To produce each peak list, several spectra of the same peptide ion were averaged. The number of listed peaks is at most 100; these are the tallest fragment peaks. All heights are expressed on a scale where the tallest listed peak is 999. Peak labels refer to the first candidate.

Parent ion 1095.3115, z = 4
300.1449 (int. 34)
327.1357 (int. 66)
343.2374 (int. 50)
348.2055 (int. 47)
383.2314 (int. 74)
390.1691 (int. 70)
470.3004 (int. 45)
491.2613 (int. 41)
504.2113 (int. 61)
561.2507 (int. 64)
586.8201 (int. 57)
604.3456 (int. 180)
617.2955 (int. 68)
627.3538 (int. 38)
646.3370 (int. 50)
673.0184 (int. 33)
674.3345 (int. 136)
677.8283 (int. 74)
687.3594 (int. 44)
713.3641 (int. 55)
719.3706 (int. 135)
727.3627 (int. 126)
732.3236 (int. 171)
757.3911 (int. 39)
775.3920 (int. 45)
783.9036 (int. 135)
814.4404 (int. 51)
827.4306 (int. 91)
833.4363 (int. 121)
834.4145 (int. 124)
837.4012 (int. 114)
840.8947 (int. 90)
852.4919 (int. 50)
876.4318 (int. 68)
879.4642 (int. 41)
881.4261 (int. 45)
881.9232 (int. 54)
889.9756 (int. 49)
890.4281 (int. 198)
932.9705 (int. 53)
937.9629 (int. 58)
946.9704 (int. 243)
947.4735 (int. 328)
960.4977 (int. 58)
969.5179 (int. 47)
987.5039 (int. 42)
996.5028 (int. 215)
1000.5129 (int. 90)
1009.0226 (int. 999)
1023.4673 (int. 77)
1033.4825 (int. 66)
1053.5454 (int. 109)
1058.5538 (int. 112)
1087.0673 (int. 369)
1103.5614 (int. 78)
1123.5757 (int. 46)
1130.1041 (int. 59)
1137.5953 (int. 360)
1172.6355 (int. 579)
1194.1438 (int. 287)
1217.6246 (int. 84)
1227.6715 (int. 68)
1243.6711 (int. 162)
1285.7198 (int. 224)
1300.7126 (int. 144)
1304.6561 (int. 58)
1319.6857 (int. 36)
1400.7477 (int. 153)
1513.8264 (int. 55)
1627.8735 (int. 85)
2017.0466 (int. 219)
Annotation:
491.2613,y5
604.3456,y6
719.3706,y7
1172.6355,y11
586.8201,y11 2+
1285.7198,y12
1400.7477,y13
1513.8264,y14
1627.8735,y15
814.4404,y15 2+
960.4977,y17 2+
2017.0466,y18
1009.0226,y18 2+
673.0184,y18 3+
1058.5538,y19 2+
1087.0673,y20 2+
1137.5953,y21 2+
1194.1438,y22 2+
1243.6711,y23 2+
327.1357,b2
561.2507,b4
674.3345,b5
837.4012,b6
1023.4673,b8
840.8947,b15 2+
890.4281,b16 2+
946.9704,b17 2+
996.5028,b18 2+
1103.5614,b20 2+
1000.5129,y18-NH3 2+
881.4261,b16-H2O 2+
881.9232,b16-NH3 2+
937.9629,b17-H2O 2+
987.5039,b18-H2O 2+
1123.5757,b21-NH3 2+
646.3370,a5
348.2055,internal-PHL
390.1691,internal-PYE
504.2113,internal-PYEN
617.2955,internal-PYENL
732.3236,internal-PYENLD
947.4735,b17 2+ 13C
Top candidate: YYPHLYGEKEGGGTQVLVLTGVPYENLDLPKLDDLSTGAR, probability 99%
Modifications: none
Calculated monoisotopic mass: 4377.2169 Da
Backbone bonds with an ion: 22 of 39
Order not fixed by the main ion series: P3-H4, G7-E8, K9-Q15, Y24-E25, P30-D33, S36-R40

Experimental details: Origin (species): Escherichia coli. Precursor fragmentation: HCD.